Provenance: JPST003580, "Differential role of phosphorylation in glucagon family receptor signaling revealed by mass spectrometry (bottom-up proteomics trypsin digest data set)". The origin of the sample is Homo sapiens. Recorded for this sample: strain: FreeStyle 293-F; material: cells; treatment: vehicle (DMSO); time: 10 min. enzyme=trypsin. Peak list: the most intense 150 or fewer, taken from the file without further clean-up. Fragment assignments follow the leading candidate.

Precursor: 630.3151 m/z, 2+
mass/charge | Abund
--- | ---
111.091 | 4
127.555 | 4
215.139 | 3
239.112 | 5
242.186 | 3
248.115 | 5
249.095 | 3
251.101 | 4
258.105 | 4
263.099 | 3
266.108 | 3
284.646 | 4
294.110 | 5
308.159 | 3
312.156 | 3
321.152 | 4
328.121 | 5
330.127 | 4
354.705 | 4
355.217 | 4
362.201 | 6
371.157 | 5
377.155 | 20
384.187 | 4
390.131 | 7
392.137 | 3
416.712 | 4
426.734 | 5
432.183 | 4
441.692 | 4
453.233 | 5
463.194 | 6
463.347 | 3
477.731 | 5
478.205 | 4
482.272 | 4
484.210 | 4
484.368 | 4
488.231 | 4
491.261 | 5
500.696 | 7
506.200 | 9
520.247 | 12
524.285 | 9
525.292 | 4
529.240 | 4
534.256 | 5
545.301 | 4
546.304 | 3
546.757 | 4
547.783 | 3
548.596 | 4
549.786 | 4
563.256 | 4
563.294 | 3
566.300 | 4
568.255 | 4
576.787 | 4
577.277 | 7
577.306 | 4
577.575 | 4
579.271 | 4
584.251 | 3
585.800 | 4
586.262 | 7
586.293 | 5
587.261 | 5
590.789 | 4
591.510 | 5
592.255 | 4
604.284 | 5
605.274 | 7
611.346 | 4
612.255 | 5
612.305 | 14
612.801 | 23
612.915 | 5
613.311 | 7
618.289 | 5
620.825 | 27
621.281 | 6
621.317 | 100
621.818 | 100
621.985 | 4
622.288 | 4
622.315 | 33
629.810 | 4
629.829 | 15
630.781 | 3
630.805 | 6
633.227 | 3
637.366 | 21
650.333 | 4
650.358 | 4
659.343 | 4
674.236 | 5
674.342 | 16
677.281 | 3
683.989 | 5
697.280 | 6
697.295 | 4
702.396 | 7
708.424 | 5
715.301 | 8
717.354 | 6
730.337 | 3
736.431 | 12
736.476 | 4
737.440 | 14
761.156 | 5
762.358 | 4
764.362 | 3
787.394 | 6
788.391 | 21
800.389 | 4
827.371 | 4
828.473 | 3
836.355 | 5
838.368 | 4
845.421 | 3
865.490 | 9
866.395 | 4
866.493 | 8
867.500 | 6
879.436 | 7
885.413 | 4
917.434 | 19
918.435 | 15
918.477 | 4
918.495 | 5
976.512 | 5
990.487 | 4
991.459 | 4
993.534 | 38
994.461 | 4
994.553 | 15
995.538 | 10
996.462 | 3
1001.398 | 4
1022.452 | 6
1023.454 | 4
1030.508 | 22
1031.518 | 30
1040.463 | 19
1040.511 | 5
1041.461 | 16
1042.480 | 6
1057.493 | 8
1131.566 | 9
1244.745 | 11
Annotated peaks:
b9-H2O^2+: 520.247
b9^2+: 529.240
y5: 545.301
b10-H2O^2+: 576.787
b10-NH3^2+: 577.277
b10^2+: 585.800
b5: 586.293
p-H2O^2+: 621.317
p-H2O^2+ isotope: 621.818
p-H2O^2+ 2nd isotope: 622.315
y6: 674.342
y7: 788.391
y8: 917.434
y8 isotope: 918.435
y9: 1030.508
b9-NH3: 1040.463
b9-NH3 isotope: 1041.461
b9: 1057.493
y10: 1131.566
ID: QTLENERGELA
ID confidence: 0.99
Elemental formula: C51H86N16O21; Calculated monoisotopic mass: 1258.6153 Da; Explained intensity: 35%; Protein match: Myosin-9 (MYH9, P35579); Neutral mass: 1258.616 Da